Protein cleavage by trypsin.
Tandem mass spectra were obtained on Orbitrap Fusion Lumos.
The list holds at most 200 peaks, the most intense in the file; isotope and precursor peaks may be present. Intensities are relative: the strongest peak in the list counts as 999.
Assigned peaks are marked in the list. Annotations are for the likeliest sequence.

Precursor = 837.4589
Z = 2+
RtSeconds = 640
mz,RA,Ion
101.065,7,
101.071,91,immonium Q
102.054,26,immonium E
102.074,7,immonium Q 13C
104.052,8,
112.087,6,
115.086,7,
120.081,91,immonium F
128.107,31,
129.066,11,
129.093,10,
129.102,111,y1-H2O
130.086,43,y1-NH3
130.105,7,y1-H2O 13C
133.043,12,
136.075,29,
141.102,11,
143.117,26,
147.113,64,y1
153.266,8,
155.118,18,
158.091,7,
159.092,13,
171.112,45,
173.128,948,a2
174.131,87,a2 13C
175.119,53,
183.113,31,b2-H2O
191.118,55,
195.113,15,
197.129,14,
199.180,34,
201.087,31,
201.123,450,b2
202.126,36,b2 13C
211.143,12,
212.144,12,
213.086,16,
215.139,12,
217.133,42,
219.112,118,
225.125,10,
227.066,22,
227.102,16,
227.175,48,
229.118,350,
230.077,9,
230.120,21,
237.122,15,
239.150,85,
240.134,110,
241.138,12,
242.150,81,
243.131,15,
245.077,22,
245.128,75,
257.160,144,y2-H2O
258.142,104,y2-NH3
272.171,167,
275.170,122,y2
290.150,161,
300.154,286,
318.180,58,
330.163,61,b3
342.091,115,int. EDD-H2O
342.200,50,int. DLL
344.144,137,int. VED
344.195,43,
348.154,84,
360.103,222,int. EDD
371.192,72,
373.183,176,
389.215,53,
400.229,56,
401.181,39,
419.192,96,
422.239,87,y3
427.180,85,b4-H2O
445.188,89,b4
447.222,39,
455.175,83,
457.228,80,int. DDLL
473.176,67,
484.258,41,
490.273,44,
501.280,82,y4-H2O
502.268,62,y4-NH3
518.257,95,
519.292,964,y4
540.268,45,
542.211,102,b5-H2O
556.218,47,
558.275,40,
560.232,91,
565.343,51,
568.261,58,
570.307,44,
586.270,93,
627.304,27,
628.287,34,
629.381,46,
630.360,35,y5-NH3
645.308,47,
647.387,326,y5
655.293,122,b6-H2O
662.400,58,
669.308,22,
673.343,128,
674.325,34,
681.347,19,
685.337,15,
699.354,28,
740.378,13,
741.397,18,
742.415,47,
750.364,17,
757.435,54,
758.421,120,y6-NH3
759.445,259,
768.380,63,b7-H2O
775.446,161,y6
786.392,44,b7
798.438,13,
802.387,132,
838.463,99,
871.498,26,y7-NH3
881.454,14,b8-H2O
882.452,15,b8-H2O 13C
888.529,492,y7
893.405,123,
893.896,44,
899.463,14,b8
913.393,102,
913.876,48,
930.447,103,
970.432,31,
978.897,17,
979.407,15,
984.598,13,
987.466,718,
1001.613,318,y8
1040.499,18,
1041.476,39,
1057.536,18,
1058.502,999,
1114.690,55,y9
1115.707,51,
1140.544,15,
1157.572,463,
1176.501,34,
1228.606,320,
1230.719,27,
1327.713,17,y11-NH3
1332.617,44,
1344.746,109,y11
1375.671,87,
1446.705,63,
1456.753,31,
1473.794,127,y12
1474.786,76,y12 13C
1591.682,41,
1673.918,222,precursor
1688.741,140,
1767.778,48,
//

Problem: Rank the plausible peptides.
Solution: TVEDDLLLQKPFQK - 0.99